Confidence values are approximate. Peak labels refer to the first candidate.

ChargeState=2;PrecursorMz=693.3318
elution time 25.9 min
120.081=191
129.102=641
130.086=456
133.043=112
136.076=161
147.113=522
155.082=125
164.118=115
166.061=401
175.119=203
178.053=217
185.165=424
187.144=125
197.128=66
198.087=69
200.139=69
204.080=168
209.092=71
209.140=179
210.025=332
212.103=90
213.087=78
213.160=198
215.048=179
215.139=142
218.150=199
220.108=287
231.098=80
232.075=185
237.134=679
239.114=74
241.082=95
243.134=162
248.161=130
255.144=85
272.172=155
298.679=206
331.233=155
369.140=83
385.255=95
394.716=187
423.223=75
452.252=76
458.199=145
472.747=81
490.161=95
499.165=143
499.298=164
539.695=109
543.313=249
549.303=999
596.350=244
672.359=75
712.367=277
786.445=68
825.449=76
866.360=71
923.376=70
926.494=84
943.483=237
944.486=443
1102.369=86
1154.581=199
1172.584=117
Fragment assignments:
- 147.113: y1 +K
- 248.161: y2 +T
- 452.252: y4 +GF
- 549.303: y5 +P
- 712.367: y6 +Y
- 825.449: y7 +L
- 926.494: y8 +T
- 1154.581: y11 +GGN
- 232.075: b2 +AC(cam)
- 129.102: y1-18
- 130.086: y1-17
- 204.080: a2
- 120.081: Imm-F
- 133.043: Imm-C(cam)
- 136.076: Imm-Y
Shortlist:
  AC(cam)GGNTLYPGFTK [99%]
Modified residues: carbamidomethylation on C2
Monoisotopic mass: 1384.6445 Da
Error: +3.3 ppm
Intensity explained: 35%
Organism: Homo sapiens
Observed mass: 1384.649 Da
Peptide ends: one end was not made by the enzyme

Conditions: Sample origin: Homo sapiens. Single oocytes lysed in RapiGest, reduced with DTT, alkylated with iodoacetamide, digested with trypsin, desalted on StageTips; label-free LC-MS/MS on a Q Exactive HF. Conditions of this sample: material: oocyte (single cell); time: metaphase II; treatment: in vitro maturation. The sample was digested using trypsin. The measurements used Q Exactive HF as the mass spectrometer and HCD for fragmentation.